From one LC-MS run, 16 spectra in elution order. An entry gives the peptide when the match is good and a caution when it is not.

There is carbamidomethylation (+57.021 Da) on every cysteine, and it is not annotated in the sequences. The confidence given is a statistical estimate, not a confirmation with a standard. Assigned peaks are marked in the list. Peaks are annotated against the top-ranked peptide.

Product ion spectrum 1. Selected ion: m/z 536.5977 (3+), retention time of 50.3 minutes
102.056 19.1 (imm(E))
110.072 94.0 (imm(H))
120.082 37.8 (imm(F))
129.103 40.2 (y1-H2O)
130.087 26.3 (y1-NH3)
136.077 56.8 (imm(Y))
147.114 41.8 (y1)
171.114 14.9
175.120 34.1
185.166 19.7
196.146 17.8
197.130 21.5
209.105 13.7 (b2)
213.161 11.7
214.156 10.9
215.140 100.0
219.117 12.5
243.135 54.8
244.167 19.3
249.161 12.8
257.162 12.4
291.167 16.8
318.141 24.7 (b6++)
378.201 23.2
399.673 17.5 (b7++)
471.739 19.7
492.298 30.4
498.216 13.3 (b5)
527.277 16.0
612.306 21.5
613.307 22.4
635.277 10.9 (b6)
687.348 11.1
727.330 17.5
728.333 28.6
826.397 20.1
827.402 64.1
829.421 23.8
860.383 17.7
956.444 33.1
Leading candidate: HAMTGHYLFSSEVK isolated at M+1
Confidence: likely, 80%

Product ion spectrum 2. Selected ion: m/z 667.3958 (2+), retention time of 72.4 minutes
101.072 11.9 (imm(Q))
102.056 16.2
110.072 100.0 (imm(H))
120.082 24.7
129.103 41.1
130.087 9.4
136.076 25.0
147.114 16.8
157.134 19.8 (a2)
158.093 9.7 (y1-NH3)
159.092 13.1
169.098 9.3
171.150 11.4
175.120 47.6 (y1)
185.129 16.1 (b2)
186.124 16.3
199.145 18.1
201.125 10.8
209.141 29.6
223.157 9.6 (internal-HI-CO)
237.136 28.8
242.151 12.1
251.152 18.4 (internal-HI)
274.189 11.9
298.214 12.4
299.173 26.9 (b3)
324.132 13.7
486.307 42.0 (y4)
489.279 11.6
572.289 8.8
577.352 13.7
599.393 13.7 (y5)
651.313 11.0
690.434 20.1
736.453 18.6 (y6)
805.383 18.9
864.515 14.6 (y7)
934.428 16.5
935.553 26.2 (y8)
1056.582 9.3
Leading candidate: ALNVAQHIPTLR isolated at M+1
Confidence: near certain, 99%
Molecular formula: C59H101N19O16; Matched intensity: 47%; Backbone bonds with an ion: 8 of 11; Protein match: Protein-transporting protein (SEC63, A0A1D8PSM6); Residues: 409-420

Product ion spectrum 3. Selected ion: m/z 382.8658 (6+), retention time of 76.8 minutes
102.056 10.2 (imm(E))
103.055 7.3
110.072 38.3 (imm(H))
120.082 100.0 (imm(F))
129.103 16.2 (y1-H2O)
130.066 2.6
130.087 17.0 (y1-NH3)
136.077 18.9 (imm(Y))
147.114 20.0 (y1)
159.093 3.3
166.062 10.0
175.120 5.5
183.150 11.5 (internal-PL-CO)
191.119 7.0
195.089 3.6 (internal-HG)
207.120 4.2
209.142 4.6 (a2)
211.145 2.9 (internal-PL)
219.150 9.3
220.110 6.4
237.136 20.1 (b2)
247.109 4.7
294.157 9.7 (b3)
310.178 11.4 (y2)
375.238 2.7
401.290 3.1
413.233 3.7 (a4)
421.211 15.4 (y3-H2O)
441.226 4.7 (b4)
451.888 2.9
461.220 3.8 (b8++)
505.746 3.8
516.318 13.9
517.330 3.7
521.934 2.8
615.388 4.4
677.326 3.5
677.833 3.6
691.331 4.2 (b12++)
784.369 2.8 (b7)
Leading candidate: VHGFLDDHVHSHPLFIEYK isolated at M+2
Confidence: near certain, 99%
Molecular formula: C108H152N28O28; Matched intensity: 75%; Backbone bonds with an ion: 8 of 18; Protein match: Uncharacterized protein (CAALFM_CR05200CA, Q59KQ3); Residues: 69-87

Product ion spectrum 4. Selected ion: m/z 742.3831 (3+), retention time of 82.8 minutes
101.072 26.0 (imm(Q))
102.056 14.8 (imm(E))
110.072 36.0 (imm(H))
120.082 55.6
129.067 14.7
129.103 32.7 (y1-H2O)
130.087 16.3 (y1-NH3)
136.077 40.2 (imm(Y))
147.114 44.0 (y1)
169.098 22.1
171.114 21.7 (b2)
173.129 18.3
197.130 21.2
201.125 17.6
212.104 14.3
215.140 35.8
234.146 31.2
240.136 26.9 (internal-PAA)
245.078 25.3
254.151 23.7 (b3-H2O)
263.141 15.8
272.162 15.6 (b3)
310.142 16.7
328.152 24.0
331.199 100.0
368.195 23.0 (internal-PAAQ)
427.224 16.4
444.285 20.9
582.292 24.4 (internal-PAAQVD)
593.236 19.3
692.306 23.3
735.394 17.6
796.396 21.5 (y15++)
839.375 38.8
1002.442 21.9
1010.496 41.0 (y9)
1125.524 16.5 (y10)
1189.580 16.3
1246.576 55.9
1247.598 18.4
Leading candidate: LGTVYVPAAQVDPNLSDAEHK isolated at M+1
Confidence: very likely, 90%
Molecular formula: C98H154N26O33; Matched intensity: 39%; Backbone bonds with an ion: 6 of 20; Protein match: Ubiquitin carboxyl-terminal hydrolase (UBP1, A0A1D8PKC4); Residues: 293-313

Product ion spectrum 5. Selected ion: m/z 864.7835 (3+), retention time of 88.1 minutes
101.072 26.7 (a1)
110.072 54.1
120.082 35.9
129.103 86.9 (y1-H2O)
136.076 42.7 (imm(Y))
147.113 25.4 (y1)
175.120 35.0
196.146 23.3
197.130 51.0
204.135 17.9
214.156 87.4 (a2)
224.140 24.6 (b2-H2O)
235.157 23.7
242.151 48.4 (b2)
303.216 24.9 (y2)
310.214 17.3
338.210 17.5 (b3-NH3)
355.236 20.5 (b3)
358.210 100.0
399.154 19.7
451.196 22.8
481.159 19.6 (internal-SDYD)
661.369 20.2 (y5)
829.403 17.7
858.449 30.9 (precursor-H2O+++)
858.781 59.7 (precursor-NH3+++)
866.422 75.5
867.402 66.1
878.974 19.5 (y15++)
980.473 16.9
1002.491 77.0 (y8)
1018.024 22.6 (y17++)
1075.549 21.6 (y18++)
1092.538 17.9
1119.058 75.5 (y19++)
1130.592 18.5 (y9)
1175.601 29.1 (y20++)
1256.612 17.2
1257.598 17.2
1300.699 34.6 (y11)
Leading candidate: QLISDYDIETIGLKPEDDKDRK isolated at M+1
Confidence: near certain, 99%
Molecular formula: C112H183N29O41; Matched intensity: 57%; Backbone bonds with an ion: 11 of 21; Protein match: Nuclear pore complex protein (NUP84, A0A1D8PLW7); Residues: 637-658

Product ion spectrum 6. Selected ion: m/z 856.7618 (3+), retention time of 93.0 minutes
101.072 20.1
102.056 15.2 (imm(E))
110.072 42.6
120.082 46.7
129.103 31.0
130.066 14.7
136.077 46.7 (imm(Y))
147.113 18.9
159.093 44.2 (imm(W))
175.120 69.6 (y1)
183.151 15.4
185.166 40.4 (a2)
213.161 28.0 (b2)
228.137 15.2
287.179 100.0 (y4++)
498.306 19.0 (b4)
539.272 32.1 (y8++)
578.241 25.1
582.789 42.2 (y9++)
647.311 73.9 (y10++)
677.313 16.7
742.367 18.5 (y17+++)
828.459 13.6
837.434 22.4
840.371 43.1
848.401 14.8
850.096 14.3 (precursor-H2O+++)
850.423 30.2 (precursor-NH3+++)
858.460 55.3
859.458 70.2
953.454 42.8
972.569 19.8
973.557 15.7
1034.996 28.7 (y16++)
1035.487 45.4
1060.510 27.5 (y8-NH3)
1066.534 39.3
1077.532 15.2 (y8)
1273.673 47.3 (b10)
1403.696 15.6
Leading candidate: VIERPLYTWDESPYEDIRER isolated at M+2
Confidence: very likely, 90%
Molecular formula: C115H172N30O37; Matched intensity: 52%; Backbone bonds with an ion: 8 of 19; Protein match: Mss51p (MSS51, A0A1D8PU44); Residues: 39-58

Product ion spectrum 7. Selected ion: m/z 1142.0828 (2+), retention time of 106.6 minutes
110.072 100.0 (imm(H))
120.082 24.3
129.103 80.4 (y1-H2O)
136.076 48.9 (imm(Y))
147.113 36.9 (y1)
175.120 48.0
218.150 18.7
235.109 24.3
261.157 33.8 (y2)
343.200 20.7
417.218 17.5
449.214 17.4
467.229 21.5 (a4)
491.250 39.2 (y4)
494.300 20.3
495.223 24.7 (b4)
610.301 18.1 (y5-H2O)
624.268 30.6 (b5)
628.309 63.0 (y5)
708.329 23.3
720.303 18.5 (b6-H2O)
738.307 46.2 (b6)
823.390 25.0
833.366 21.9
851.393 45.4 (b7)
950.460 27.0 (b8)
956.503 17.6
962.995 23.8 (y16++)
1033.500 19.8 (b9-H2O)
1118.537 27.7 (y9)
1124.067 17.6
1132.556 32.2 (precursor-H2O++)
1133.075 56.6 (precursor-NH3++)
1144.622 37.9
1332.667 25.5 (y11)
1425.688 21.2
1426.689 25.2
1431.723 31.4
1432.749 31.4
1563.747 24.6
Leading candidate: ELDHENIVTLYDVIHTENK isolated at M+1
Confidence: near certain, 99%
Molecular formula: C100H156N26O35; Matched intensity: 64%; Backbone bonds with an ion: 11 of 18

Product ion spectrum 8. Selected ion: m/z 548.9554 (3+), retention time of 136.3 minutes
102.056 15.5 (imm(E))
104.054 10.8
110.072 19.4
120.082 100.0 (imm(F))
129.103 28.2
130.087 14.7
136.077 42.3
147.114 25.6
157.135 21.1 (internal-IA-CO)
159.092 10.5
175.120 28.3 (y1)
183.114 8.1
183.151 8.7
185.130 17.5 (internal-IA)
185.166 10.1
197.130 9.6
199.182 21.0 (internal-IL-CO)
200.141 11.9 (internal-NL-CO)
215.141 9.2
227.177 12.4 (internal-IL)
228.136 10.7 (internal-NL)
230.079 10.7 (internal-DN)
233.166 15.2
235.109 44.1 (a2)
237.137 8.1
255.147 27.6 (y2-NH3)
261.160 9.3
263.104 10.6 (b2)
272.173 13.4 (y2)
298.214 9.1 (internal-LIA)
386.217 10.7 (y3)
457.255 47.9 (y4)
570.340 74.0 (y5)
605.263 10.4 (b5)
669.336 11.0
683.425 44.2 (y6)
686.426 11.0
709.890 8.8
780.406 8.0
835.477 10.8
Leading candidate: DFDNLENILIANPR isolated at M+1
Confidence: near certain, 99%
Molecular formula: C72H114N20O24; Matched intensity: 66%; Backbone bonds with an ion: 8 of 13; Protein match: Oxysterol-binding protein related protein (OSH2, A0A1D8PE79); Residues: 161-174

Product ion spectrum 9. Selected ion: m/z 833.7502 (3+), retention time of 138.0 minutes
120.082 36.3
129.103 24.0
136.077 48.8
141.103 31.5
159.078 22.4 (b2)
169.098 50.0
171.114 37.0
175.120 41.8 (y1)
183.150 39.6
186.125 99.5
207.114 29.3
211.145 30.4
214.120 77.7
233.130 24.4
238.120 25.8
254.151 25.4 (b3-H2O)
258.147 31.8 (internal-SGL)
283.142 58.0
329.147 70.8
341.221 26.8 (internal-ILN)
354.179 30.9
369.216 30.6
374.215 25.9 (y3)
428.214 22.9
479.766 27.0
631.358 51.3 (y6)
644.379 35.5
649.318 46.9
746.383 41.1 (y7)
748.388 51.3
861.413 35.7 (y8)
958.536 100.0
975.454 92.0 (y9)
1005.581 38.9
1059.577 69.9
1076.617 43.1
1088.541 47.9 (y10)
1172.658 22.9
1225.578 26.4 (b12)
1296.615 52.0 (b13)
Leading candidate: ASLTDDSLHDVAAILNDDSGLAQR isolated at M+2
Confidence: very likely, 90%
Molecular formula: C103H169N31O41; Matched intensity: 30%; Backbone bonds with an ion: 10 of 23; Protein match: Nucleolar protein 56 (SIK1, A0A1D8PU46); Residues: 226-249

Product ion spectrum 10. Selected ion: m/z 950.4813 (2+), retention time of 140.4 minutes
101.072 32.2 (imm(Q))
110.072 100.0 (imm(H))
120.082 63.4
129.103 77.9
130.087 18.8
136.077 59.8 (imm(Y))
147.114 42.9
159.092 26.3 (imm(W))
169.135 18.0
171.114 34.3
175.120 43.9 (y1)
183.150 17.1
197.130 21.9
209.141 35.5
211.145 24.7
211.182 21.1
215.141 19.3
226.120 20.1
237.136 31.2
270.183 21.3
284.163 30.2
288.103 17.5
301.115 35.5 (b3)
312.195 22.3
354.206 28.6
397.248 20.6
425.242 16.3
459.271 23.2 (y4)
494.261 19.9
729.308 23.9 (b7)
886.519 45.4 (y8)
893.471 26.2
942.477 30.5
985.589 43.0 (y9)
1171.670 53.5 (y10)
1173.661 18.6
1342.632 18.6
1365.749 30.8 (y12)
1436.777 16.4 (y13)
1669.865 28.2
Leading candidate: N(deam)GQYAGHWVSNLLGLNR
Confidence: very likely, 85%
Also possible: NGQ(deam)YAGHWVSNLLGLNR - long shot, 10%
The fragments leave the site open.
Molecular formula: C84H126N26O25; Matched intensity: 42%; Backbone bonds with an ion: 8 of 16; Protein match: Uncharacterized protein (CAALFM_C405620CA, A0A1D8PMD7); Residues: 122-138

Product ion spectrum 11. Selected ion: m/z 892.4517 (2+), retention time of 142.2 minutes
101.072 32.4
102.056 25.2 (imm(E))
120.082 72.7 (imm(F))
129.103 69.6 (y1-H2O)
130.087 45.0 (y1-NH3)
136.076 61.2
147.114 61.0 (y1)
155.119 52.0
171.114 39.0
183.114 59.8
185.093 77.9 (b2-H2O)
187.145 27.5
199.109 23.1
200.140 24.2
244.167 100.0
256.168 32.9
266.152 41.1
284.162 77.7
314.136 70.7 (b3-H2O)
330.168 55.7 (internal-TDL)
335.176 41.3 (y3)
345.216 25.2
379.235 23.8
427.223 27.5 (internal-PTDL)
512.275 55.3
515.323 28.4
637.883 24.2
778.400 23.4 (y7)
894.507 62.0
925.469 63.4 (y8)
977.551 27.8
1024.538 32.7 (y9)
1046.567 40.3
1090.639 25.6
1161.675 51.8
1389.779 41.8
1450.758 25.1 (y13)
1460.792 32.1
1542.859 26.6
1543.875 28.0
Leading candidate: TTEPTDLVFCGLIGMK isolated at M+2
Confidence: very likely, 90%
Molecular formula: C78H128N18O25S2; Matched intensity: 39%; Backbone bonds with an ion: 6 of 15; Protein match: Calcium-transporting ATPase (PMR1, A0A1D8PQK6); Residues: 534-549

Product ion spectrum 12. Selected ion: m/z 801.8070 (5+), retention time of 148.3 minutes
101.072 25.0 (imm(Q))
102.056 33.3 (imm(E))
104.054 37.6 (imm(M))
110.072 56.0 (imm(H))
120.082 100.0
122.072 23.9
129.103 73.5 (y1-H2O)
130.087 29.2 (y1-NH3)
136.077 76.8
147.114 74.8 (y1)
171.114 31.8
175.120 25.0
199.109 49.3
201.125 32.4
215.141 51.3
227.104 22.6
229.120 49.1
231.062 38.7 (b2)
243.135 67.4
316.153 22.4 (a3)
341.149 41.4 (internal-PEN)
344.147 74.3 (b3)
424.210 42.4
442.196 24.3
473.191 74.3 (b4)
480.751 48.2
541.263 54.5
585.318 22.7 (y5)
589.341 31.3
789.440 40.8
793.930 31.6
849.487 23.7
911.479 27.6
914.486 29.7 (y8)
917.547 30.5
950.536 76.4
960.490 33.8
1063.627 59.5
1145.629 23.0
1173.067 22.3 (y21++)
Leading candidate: DDLEIPENIHQQLIECTDGIDKVNVSLSELHGIMK isolated at M+2
Confidence: toss-up, 55%

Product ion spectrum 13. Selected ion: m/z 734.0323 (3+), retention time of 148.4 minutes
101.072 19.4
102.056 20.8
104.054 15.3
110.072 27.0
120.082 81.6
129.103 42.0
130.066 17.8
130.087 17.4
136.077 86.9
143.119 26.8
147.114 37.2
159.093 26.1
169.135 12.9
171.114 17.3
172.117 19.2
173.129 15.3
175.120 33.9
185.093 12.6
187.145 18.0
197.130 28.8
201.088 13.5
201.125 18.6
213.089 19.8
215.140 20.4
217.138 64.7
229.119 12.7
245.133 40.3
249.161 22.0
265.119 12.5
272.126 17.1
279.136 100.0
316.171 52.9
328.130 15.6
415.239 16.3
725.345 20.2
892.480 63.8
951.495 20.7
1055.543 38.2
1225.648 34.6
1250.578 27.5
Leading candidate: no peptide assigned

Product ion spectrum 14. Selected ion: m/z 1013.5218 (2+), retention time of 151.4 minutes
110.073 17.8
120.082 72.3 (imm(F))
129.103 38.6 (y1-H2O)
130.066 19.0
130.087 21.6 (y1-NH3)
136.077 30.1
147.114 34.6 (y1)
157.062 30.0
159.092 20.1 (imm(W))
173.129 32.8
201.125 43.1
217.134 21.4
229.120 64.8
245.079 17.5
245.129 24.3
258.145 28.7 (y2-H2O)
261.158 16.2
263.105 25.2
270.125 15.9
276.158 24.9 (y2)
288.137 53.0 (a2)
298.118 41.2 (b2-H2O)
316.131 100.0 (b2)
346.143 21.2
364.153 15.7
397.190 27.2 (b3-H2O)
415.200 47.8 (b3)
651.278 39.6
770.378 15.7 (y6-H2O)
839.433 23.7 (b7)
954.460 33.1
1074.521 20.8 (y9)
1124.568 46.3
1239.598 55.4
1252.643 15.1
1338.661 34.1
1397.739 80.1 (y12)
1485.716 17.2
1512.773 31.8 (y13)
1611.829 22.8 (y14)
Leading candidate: EWVVDPIIAQSETFIEK plus a sodium ion in place of a proton (+21.982 Da), site not determined
Confidence: very likely, 90%
Protein match: Uncharacterized protein (CAALFM_C601560WA, Q5A4L1); Residues: 123-139

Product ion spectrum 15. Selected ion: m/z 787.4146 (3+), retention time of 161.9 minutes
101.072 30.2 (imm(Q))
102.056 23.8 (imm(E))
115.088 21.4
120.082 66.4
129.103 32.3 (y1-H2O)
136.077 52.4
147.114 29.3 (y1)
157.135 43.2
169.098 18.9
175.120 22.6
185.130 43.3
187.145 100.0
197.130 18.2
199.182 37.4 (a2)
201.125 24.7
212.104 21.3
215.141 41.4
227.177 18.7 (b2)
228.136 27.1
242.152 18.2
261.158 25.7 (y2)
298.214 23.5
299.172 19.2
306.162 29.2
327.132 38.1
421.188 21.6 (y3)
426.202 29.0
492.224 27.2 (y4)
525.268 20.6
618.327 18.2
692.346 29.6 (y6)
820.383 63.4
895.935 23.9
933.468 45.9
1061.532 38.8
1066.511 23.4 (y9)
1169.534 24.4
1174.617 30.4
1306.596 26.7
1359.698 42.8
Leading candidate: LLPNDVVSEVVQTCLSLACNK isolated at M+1
Confidence: very likely, 85%
Molecular formula: C100H171N27O34S2; Matched intensity: 23%; Backbone bonds with an ion: 7 of 20; Protein match: Arf family guanine nucleotide exchange factor (GEA2, A0A1D8PJ74); Residues: 245-265

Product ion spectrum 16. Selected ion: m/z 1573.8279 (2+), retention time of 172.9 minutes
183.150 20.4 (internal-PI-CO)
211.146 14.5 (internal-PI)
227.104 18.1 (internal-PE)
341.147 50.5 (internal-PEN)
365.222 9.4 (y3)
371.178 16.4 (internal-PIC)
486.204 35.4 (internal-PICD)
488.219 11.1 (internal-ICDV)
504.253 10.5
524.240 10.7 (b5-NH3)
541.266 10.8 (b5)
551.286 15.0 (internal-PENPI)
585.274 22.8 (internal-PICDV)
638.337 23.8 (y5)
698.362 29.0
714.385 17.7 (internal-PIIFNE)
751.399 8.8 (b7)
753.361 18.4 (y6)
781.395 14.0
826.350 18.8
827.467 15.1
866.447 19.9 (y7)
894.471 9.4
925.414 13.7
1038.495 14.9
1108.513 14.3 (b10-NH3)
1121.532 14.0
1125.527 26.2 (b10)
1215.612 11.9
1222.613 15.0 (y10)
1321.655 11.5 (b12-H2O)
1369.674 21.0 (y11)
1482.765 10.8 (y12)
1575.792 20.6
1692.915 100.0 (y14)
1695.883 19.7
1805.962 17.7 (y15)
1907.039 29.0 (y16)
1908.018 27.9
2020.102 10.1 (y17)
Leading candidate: LSPENPICDVITLPIIFNEIIDCLAFK isolated at M+2
Confidence: near certain, 99%
Molecular formula: C144H230N32O42S2; Matched intensity: 73%; Backbone bonds with an ion: 13 of 26; Protein match: Mtf2-like C-terminal domain-containing protein (CAALFM_C108630WA, A0A1D8PEF5); Residues: 287-313

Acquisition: In terms of species, the sample is from Candida albicans. The study examines how loss of the main mitochondrial RNA-degrading complex (mtEXO) changes the mitochondrial proteome of Candida albicans. Proteins from mitochondria isolated from mutant and control strains were compared by LC-MS/MS. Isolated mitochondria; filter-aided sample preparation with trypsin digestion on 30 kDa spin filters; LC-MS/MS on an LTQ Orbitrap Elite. Sample details: material: isolated mitochondria; extract: FASP trypsin digest. Proteolysis was carried out with trypsin. Fragmentation: HCD; instrument: LTQ Orbitrap Elite.